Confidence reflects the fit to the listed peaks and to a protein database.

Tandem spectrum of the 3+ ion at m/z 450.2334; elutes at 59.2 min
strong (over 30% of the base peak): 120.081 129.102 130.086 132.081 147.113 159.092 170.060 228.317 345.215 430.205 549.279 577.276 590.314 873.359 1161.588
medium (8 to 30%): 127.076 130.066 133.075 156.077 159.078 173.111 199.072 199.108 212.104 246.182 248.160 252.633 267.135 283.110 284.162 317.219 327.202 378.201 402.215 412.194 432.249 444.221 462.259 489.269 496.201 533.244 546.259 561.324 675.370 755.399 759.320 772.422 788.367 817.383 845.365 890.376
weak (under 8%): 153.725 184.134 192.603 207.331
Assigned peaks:
y1 +K: 147.113
y4 +DSL: 462.259
y5 +V: 561.324
y6 +N: 675.370
y7 +P: 772.422
b4: 430.205
b5 +F: 577.276
b7 +PN: 788.367
b8²⁺ +V: 444.221
y1-H2O: 129.102
y1-NH3: 130.086
y7-NH3: 755.399
y7-NH3²⁺: 378.201
b3-H2O²⁺: 156.077
b4-H2O: 412.194
a5: 549.279
F immonium: 120.081
ID: DRGTFPNVDSLK
How sure: 0.99
Mods: none | Calculated monoisotopic mass: 1347.6783 Da | Mass error: +0.1 ppm | Intensity explained: 43% | Observed mass: 1347.678 Da | Residues whose order the peaks leave open: D1-T4, D9-L11

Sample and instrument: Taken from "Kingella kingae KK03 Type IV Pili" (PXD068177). Sample source (organism): Kingella kingae PYKK081. Pili sheared from plate-grown bacteria, ultracentrifuged and ammonium sulfate precipitated; PreOmics iST in-solution LysC/trypsin digestion; nano UPLC on Orbitrap Exploris 480, data-dependent acquisition; MaxQuant search. The sample: strain: KK03; genotype: wild type; material: purified type IV pili; medium: chocolate agar. Peptides were produced with trypsin as the protease. Instrument used: Orbitrap Exploris 480.